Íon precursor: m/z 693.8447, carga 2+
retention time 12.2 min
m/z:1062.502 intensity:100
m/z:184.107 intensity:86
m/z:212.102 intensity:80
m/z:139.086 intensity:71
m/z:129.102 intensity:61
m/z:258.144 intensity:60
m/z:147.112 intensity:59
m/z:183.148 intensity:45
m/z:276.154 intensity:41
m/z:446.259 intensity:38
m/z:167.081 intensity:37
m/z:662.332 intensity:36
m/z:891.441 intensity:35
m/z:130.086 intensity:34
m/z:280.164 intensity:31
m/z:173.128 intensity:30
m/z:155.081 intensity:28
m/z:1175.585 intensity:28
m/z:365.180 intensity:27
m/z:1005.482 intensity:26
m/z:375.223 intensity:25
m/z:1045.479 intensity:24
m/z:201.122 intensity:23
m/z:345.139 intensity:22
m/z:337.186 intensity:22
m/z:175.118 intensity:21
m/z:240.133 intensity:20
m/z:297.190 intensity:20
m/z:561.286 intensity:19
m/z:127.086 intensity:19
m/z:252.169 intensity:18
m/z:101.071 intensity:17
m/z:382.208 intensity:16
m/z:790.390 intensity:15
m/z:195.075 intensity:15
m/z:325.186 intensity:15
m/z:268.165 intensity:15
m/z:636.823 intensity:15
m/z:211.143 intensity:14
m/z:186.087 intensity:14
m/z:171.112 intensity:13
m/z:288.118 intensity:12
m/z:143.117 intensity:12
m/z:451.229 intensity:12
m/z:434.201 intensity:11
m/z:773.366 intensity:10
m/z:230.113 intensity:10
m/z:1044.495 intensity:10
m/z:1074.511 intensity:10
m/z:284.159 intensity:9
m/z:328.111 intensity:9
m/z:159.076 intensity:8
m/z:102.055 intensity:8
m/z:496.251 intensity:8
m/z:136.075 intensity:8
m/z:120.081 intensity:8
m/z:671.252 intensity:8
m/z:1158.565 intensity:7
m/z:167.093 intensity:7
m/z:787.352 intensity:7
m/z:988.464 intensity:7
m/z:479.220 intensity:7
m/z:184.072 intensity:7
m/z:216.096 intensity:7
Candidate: [Carbamidomethyl]-GPLGNTQTDAVEK, 85%
Precursor mass error: -2.8 ppm; Backbone bonds with an ion: 12 of 12; Stretches of unproven order: none
Assigned peaks: 101.071 immonium Q; 102.055 immonium E; 129.102 y1-H2O; 130.086 y1-NH3; 143.117 internal-LG-CO; 147.112 y1; 171.112 internal-LG; 183.148 internal-PL-CO; 184.107 a2; 211.143 internal-PL; 212.102 b2; 216.096 internal-NT; 230.113 internal-TQ; 258.144 y2-H2O; 268.165 internal-PLG; 276.154 y2; 288.118 internal-TDA; 297.190 a3; 325.186 b3; 345.139 internal-QTD; 375.223 y3; 382.208 b4; 446.259 y4; 479.220 b5-NH3; 496.251 b5; 561.286 y5; 636.823 y12(2+); 662.332 y6; 773.366 y7-NH3; 790.390 y7; 891.441 y8; 1005.482 y9; 1044.495 y10-H2O; 1045.479 y10-NH3; 1062.502 y10; 1158.565 y11-NH3; 1175.585 y11

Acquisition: Cleaved with trypsin. Fragment spectra were generated by HCD and measured on Q Exactive HF.